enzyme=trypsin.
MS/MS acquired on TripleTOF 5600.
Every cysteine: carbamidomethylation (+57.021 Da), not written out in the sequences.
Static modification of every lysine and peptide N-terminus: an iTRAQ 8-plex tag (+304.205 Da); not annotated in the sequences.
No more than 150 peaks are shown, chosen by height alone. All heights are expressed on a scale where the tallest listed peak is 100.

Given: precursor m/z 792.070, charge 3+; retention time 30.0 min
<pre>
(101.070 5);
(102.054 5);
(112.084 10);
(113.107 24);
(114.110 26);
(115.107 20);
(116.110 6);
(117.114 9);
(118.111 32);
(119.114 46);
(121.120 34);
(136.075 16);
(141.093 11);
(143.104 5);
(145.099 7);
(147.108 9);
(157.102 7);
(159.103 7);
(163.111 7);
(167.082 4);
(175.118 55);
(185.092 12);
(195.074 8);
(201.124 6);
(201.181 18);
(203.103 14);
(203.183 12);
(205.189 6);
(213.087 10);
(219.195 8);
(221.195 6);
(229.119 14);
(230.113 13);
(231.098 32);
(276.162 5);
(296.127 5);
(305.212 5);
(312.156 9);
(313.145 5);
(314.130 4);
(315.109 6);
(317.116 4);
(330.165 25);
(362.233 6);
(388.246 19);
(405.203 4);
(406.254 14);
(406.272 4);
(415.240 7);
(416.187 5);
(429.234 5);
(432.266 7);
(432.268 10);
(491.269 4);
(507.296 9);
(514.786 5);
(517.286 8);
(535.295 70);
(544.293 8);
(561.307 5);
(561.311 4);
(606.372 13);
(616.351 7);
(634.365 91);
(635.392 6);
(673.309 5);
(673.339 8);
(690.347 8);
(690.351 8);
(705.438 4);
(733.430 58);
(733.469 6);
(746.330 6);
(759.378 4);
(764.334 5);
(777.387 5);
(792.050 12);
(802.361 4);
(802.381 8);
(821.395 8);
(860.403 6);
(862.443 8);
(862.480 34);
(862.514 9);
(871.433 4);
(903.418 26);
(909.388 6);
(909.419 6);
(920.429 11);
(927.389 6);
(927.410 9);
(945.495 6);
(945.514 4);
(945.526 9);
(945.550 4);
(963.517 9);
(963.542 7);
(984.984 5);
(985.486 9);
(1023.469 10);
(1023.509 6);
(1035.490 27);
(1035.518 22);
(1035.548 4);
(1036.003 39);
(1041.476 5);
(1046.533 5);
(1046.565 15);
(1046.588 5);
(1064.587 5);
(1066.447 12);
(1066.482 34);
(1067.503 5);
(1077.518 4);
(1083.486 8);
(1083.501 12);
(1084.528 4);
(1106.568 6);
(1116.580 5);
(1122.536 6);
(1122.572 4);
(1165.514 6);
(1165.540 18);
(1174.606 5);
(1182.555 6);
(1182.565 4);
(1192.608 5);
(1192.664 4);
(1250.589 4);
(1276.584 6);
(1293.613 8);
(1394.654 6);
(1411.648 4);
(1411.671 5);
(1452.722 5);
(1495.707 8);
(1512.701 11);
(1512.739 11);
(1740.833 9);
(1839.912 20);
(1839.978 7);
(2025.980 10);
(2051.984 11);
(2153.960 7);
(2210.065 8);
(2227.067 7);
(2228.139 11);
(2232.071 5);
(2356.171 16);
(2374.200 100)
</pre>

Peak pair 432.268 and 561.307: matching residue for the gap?
The separation is 129.039, consistent with glutamate (E) at residue mass 129.043.

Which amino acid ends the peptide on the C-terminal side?
Residue: arginine (R).

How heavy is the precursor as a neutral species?
The expression (m/z − 1.00728) × 3 evaluates to 2373.188 Da.

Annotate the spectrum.
175.118 -> y1, 432.268 -> y3, 561.307 -> y4, 690.351 -> y5, 920.429 -> y7, 1083.501 -> y8, 1182.555 -> y9, 1411.671 -> y11, 1512.739 -> y12, 821.395 -> y13^2, 1740.833 -> y14, 1839.912 -> y15, 984.984 -> y16^2, 406.254 -> b1, 535.295 -> b2, 634.365 -> b3, 733.430 -> b4, 862.480 -> b5, 963.542 -> b6, 1064.587 -> b7, 1192.608 -> b8, 415.240 -> y3-17, 544.293 -> y4-17, 673.339 -> y5-17, 802.381 -> y6-17, 903.418 -> y7-17, 1066.482 -> y8-17, 1165.540 -> y9-17, 1293.613 -> y10-17, 1394.654 -> y11-17, 1495.707 -> y12-17, 517.286 -> b2-18, 616.351 -> b3-18, 945.526 -> b6-18, 1046.565 -> b7-18, 1174.606 -> b8-18, 2025.980 -> b15-18, 507.296 -> a2, 606.372 -> a3, 705.438 -> a4, 2374.200 -> prec, 185.092 -> int(TT-18), 201.124 -> int(EV-28), 203.103 -> int(TT), 213.087 -> int(ET-18), 229.119 -> int(EV), 230.113 -> int(TQ), 231.098 -> int(ET), 312.156 -> int(VET-18), 330.165 -> int(VET), 429.234 -> int(VVET), 101.070 -> imm. Q, 102.054 -> imm. E, 136.075 -> imm. Y, 305.212 -> intact tag, 113.107 -> reporter, 114.110 -> reporter, 115.107 -> reporter, 116.110 -> reporter, 117.114 -> reporter, 118.111 -> reporter, 119.114 -> reporter, 121.120 -> reporter, 985.486 -> y16^2+i

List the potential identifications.
TEVVETTQVYTEEETRR
ID confidence: confident

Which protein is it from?
Plectin (Plec, Q9QXS1), residues 3693 to 3709.

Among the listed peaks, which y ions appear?
y1, y3, y4, y5, y7, y8, y9, y11, y12, y13, y14, y15 and y16.

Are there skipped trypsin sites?
After R16; 1 in total.

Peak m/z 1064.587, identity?
The peak at m/z 1064.587 is b7: the first 7 residues (TEVVETT), charge 1+.